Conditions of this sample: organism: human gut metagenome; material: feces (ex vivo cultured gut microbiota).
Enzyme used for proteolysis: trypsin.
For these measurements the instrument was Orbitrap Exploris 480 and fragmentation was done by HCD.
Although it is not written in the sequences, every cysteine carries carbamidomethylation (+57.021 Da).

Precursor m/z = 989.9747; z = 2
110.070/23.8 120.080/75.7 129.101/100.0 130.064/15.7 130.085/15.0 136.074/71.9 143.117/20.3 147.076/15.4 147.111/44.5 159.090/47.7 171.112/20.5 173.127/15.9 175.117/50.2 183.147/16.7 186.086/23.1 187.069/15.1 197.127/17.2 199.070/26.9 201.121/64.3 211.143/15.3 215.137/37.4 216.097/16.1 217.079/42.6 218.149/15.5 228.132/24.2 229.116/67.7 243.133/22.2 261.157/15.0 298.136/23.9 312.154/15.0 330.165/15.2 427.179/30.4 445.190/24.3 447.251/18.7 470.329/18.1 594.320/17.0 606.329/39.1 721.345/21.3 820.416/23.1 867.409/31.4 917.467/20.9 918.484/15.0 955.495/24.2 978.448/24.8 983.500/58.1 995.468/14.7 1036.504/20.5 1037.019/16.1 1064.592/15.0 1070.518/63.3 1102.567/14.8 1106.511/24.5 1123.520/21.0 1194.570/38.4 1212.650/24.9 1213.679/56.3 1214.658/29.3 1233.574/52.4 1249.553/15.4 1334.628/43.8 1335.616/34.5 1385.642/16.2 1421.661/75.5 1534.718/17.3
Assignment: DLSELSTYSYVDNVAFR
Match confidence: 99%
Calculated monoisotopic mass: 1977.9320 Da; Mass error: +1.4 ppm; Cleavages seen: 11 of 16; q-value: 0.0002; Neutral mass: 1977.935 Da; Order not shown by the fragments: D1-L2, S3-E4, N13-F16
Labelled peaks: 120.080 = immonium F, 136.074 = immonium Y, 143.117 = internal VA-CO, 171.112 = internal VA, 175.117 = y1, 199.070 = internal SE-H2O, 201.121 = a2, 215.137 = internal EL-CO, 217.079 = internal SE, 229.116 = b2, 243.133 = internal EL, 298.136 = b3-H2O, 312.154 = internal LSE-H2O, 330.165 = internal LSE, 427.179 = b4-H2O, 445.190 = b4, 606.329 = y5, 721.345 = y6, 820.416 = y7, 867.409 = y15-NH3++, 978.448 = b9-H2O, 983.500 = y8, 1070.518 = y9, 1233.574 = y10, 1334.628 = y11, 1421.661 = y12, 1534.718 = y13